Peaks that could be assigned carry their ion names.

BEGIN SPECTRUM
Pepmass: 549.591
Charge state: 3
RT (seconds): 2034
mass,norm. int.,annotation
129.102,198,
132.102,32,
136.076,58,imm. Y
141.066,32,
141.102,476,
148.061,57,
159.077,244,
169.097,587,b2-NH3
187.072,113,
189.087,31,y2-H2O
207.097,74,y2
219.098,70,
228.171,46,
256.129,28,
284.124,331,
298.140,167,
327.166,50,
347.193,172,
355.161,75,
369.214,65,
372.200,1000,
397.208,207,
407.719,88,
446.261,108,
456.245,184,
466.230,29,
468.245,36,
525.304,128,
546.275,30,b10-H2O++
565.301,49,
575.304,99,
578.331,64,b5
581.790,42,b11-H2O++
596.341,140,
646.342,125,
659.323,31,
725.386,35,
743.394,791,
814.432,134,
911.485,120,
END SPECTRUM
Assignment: KGKYTEETATAMETS (possible)

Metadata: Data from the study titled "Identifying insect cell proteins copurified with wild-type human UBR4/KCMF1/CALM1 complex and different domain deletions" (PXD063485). organism=Trichoplusia ni. Sample conditions: strain: High Five cells; material: purified recombinant human UBR4/KCMF1/CALM1 complex with copurified insect proteins; extract: HisTrap affinity and size-exclusion purification. Digested with Asp-N. Instrument = Orbitrap Exploris 480; fragmentation = HCD.